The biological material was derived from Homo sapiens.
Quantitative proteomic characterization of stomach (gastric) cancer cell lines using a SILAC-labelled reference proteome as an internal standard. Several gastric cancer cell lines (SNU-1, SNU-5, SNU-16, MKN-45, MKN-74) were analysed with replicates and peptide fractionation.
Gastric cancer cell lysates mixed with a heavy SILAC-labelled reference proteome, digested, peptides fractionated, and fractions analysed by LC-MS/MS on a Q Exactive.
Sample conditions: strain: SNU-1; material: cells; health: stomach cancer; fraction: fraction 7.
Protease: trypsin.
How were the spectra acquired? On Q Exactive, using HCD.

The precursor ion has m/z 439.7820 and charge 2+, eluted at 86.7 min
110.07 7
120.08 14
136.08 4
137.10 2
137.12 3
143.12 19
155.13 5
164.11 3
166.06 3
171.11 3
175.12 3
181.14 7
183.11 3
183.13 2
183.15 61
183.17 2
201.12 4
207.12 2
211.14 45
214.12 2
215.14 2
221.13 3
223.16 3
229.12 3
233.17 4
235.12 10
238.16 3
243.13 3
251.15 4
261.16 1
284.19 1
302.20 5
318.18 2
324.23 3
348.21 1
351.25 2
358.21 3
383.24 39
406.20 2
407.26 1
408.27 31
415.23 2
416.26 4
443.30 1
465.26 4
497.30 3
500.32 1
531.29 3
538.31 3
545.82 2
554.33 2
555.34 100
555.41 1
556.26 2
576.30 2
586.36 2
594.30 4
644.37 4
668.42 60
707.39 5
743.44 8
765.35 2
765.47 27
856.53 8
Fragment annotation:
- 181.14: y1
- 238.16: y2
- 351.25: y3
- 408.27: y4
- 555.34: y5
- 668.42: y6
- 765.47: y7
- 383.24: y7²⁺
- 211.14: b2
- 324.23: b3
- 164.11: y1-NH3
- 221.13: y2-NH3
- 538.31: y5-NH3
- 183.15: a2
- 143.12: int(GL-CO)
- 171.11: int(GL)
- 233.17: int(LF-CO)
- 261.16: int(LF)
- 318.18: int(LFG)
- 358.21: int(PLF)
- 415.23: int(PLFG)
- 120.08: Imm-F
Best hit: LPLFGLGR[Label:13C(6)] - 99%
Calculated monoisotopic mass: 877.5481 Da
Mass error: +1.5 ppm
Bond coverage: 7 of 7
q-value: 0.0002
From protein: Small ribosomal subunit protein mS34 (MRPS34, P82930)
Location: 71-78
Neutral mass: 877.549 Da